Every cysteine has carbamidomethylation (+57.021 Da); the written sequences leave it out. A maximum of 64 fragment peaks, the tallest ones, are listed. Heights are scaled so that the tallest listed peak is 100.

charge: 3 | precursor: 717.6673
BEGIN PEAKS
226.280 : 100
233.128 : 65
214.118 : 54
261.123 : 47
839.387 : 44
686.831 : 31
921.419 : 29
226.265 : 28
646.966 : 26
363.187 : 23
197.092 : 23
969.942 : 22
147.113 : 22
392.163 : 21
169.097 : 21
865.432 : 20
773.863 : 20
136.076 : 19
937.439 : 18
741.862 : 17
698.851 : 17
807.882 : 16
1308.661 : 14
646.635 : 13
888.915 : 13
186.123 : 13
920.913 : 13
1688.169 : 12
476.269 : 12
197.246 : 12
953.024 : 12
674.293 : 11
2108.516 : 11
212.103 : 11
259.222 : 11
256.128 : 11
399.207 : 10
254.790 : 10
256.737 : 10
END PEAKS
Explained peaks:
- immonium Y, 136.076
- y1, 147.113
- a2, 186.123
- b2-NH3, 197.092
- b2, 214.118
- y3, 363.187
- internal-PYM, 392.163
- y4, 476.269
- b6-H2O, 674.293
- y11++, 686.831
- y13-CH4SO++, 741.862
- y13++, 773.863
- y14++, 839.387
- y7, 865.432
- y15-CH4SO++, 888.915
- y15++, 920.913
- y11-CH4SO, 1308.661
Matches:
1. VNPYMSSPCHIELM(ox)ISEK	confident, 99%
Modifications: oxidation on M14; Calculated mass: 2149.9846 Da; Precursor error: -2.1 ppm; Bond coverage: 9 of 17; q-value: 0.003; Protein match: Uncharacterized protein (CHLRE_13g568900v5, A8HS59); Precursor neutral mass: 2149.980 Da; Order taken from the database: V1-N2, P8-I11, E12-M14, S16-E17

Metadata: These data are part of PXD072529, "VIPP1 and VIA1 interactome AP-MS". The study covers Synechocystis sp. PCC 6803 and Chlamydomonas reinhardtii. Conditions of this sample: extract: co-immunoprecipitation eluate, in-gel trypsin digest. The proteins were cleaved with trypsin. Which fragmentation method? HCD.